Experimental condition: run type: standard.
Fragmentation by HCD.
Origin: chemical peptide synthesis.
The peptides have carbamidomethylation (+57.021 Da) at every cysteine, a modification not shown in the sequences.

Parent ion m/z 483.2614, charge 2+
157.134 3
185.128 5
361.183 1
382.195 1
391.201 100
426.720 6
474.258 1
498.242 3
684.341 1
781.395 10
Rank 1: LAPSVHGER
Estimated probability: 0.99
Modifications: none; Molecular formula: C41H68N14O13; Precursor mass error: -0.8 ppm; Share of listed intensity explained: 100%; Residues whose order the peaks leave open: S4-V5, G7-R9
Marked peaks: y7^2+ 391.20, y7 781.40, y8^2+ 426.72, b2 185.13, a2 157.13, y4 498.24, y7-H2O^2+ 382.20, y6 684.34, parent-H2O^2+ 474.26, y3 361.18